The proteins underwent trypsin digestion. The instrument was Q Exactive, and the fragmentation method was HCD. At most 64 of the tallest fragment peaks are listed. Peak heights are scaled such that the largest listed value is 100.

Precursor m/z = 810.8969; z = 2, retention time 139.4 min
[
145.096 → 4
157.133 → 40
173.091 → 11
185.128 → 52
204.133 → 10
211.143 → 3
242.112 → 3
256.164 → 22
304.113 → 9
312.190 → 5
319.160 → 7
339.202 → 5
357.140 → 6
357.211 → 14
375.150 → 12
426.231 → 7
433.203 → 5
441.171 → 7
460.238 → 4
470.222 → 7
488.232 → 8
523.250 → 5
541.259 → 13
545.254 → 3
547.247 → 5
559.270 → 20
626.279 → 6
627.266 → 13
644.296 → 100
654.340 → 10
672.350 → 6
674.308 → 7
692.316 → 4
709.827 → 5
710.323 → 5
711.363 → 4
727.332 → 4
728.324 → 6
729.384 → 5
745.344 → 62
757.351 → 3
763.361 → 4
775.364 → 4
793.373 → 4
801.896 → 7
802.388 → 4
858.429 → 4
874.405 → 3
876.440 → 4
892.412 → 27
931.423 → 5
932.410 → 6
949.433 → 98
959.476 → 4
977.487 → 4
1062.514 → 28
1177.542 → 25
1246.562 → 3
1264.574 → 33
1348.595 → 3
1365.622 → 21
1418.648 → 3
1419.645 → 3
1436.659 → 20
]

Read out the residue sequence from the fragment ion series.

With m/z 810.8969 and charge 2+, the precursor has a neutral mass of 1619.779 Da.

y ions read from the C-terminal end; the starting point is water plus a proton (19.018):
y2 204.133: +185.115 = maybe G + K; order not shown
y3 319.160: +115.027 = D
y4 433.203: +114.043 = N
y5 547.247: +114.044 = N
y6 644.296: +97.049 = P
y7 745.344: +101.048 = T
y8 892.412: +147.068 = F
y9 949.433: +57.021 = G
y10 1062.514: +113.081 = L/I
y11 1177.542: +115.028 = D
y12 1264.574: +87.032 = S
y13 1365.622: +101.048 = T
y14 1436.659: +71.037 = A
Last y ion to whole peptide (MH+): 184.13 = maybe A + L/I; order not shown

Series: b; read from: N-terminus; start: a proton (1.007):
b2 185.128: +184.121 = maybe A + L/I; order not shown
b3 256.164: +71.036 = A
b4 357.211: +101.047 = T
b6 559.270: +202.059 = maybe A + M, or D + S; order not shown
b7 672.350: +113.080 = L/I
b9 876.440: +204.090 = maybe F + G; order not shown
b10 977.487: +101.047 = T

Together the steps give <184.121>ATSDLGFTPNND<185.115>, with each open stretch written as its mass. L is written for L/I.

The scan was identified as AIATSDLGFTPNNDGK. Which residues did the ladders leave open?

Gap 184.121 -> AI (184.121)
Gap 185.115 -> GK (185.116)
Its calculated mass is 1619.779 Da, and the precursor gives 1619.779.

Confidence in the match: 0.99
Interpreted peaks:
* 644.296 = y6
* 949.433 = y9
* 745.344 = y7
* 185.128 = b2
* 157.133 = a2
* 1264.574 = y12
* 1062.514 = y10
* 892.412 = y8
* 1177.542 = y11
* 256.164 = b3
* 1365.622 = y13
* 1436.659 = y14
* 559.270 = b6
* 357.211 = b4
* 541.259 = b6-H2O
* 627.266 = y6-NH3
* 375.150 = internal-ATSD
* 173.091 = internal-AT
* 204.133 = y2
* 654.340 = b7-H2O
* 304.113 = internal-TSD
* 441.171 = internal-PNND
* 674.308 = y13-H2O^2
* 426.231 = b5-H2O
* 319.160 = y3
* 932.410 = y9-NH3
* 672.350 = b7
* 728.324 = y7-NH3
* 433.203 = y4
* 523.250 = y10-NH3^2
* 710.323 = y14-NH3^2
* 339.202 = b4-H2O
* 931.423 = y9-H2O
* 547.247 = y5
* 709.827 = y14-H2O^2
* 711.363 = b8-H2O
* 959.476 = b10-H2O
* 977.487 = b10
* 145.096 = internal-AT-CO
* 727.332 = y7-H2O
* 858.429 = b9-H2O
* 876.440 = b9
* 1419.645 = y14-NH3
* 1348.595 = y13-NH3
* 1418.648 = y14-H2O
* 1246.562 = y12-H2O
* 874.405 = y8-H2O